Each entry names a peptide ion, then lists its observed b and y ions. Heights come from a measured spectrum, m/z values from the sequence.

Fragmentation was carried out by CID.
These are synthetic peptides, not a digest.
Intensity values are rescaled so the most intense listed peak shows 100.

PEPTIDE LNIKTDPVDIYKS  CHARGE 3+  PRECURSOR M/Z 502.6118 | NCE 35
228.13	9	b2+
234.14	2	y2+
255.65	2	y4++
313.16	8	y5++
341.22	4	b3+
343.20	8	b6++
391.72	26	b7++
397.21	19	y3+
411.22	12	y7++
441.26	34	b8++
469.31	2	b4+
510.29	9	y4+
555.31	12	b10++
570.36	1	b5+
583.31	6	y10++
625.32	100	y5+
636.85	4	b11++
639.85	19	y11++
685.39	8	b6+
696.87	6	y12++
700.89	37	b12++
724.39	3	y6+
782.44	24	b7+
821.44	4	y7+
881.51	5	b8+
996.54	4	b9+
1272.68	2	b11+

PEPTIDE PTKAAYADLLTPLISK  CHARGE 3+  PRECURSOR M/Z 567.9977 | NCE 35
199.11	3	b2+
234.14	5	y2+
235.14	2	b5++
279.19	4	y5++
316.67	1	b6++
327.20	5	b3+
329.71	7	y6++
347.23	2	y3+
352.19	4	b7++
386.25	3	y7++
398.24	2	b4+
409.71	28	b8++
442.79	1	y8++
460.31	4	y4+
466.25	72	b9++
469.28	6	b5+
500.31	8	y9++
522.79	28	b10++
535.83	3	y10++
557.37	51	y5+
617.36	3	y11++
621.84	1	b12++
632.34	7	b6+
652.88	2	y12++
658.41	100	y6+
678.38	4	b13++
703.38	11	b7+
734.92	4	b14++
752.44	2	y14++
771.50	53	y7+
778.44	4	b15++
802.97	3	y15++
818.40	14	b8+
884.58	6	y8+
931.49	14	b9+
999.61	3	y9+
1044.57	2	b10+

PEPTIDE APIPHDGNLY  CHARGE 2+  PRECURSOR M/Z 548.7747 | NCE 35
169.10	7	b2+
182.08	23	y1+
282.18	20	b3+
295.17	10	y2+
379.23	2	b4+
401.70	30	b8++
409.21	8	y3+
458.24	80	b9++
464.73	13	y8++
466.23	2	y4+
513.26	46	y9++
516.29	12	b5+
581.26	2	y5+
631.32	8	b6+
688.34	4	b7+
718.32	3	y6+
802.38	23	b8+
815.37	100	y7+
915.47	56	b9+
928.45	16	y8+
1025.51	1	y9+

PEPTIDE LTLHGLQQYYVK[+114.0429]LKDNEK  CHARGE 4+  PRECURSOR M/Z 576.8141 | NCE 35
215.14	4	b2+
233.14	1	b4++
249.47	1	y6+++
276.16	1	y2+
317.16	2	y5++
318.20	2	b6++
330.19	1	y7+++
373.71	11	y6++
382.23	12	b7++
390.20	4	y3+
417.56	4	y9+++
446.26	14	b8++
465.28	4	b4+
471.92	11	y10+++
494.77	8	y7++
505.23	11	y4+
514.60	7	y11+++
520.28	2	b12+++
522.30	2	b5+
527.79	18	b9++
544.31	33	y8++
557.29	52	y12+++
594.98	1	y13+++
600.68	4	b14+++
609.32	3	b10++
613.99	5	y14+++
625.84	60	y9++
633.32	6	y5+
635.39	10	b6+
639.02	2	b15+++
659.68	17	y15+++
677.03	2	b16+++
697.37	20	y16+++
707.37	100	y10++
720.05	7	b17+++
731.06	49	y17+++
746.40	4	y6+
763.45	22	b7+
771.40	32	y11++
779.92	2	b12++
835.43	4	y12++
836.46	2	b13++
891.50	8	b8+
920.48	5	y14++
1054.57	1	b9+

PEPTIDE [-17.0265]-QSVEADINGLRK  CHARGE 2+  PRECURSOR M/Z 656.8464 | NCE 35
298.14	22	b3+
303.21	8	y2+
350.73	12	y6++
408.24	5	y7++
416.30	4	y3+
427.18	32	b4+
443.76	46	y8++
473.32	32	y4+
498.22	15	b5+
508.28	21	y9++
557.81	10	y10++
587.36	73	y5+
601.33	1	y11++
613.25	26	b6+
700.45	100	y6+
726.33	4	b7+
815.47	70	y7+
886.51	48	y8+
897.39	10	b9+
1015.55	11	y9+
1166.58	13	b11+

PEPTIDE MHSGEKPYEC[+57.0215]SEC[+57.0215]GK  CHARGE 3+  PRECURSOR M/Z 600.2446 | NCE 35
269.11	25	b2+
356.14	3	b3+
364.16	3	y3+
530.23	1	b9++
542.20	1	b5+
565.22	6	y9++
580.24	3	y5+
629.27	4	y10++
670.30	1	b6+
693.79	1	y11++
718.28	1	b12++
722.30	29	y12++
740.27	4	y6+
765.81	100	y13++
767.35	18	b7+
826.81	1	b14++
834.34	11	y14++
869.31	3	y7+
1129.43	7	y9+

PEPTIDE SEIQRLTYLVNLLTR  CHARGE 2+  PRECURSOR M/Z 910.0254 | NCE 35
389.25	2	y3+
458.22	1	b4+
502.33	3	y4+
552.81	3	b9++
602.34	1	b10++
614.33	9	b5+
616.38	8	y5+
659.36	2	b11++
681.42	4	y11++
715.45	12	y6+
727.41	4	b6+
745.45	4	y12++
801.99	100	y13++
828.53	17	y7+
866.51	2	y14++
991.59	23	y8+
1092.64	30	y9+
1104.60	11	b9+
1203.67	14	b10+
1205.73	31	y10+
1317.72	8	b11+
1430.80	6	b12+
1543.88	6	b13+
1644.93	7	b14+

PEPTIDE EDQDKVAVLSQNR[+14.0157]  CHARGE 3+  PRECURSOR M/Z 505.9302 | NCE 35
189.13	3	y1+
216.12	2	y3++
259.64	11	y4++
303.18	19	y2+
316.18	34	y5++
365.71	11	y6++
373.14	1	b3+
393.69	7	b7++
401.23	3	y7++
431.24	39	y3+
443.22	22	b8++
450.77	3	y8++
488.16	14	b4+
499.76	6	b9++
518.27	100	y4+
543.28	19	b10++
572.33	3	y10++
607.31	10	b11++
616.26	3	b5+
631.35	38	y5+
636.36	8	y11++
664.33	3	b12++
715.33	3	b6+
730.42	6	y6+
786.36	8	b7+
885.43	18	b8+
900.53	1	y8+
998.52	3	b9+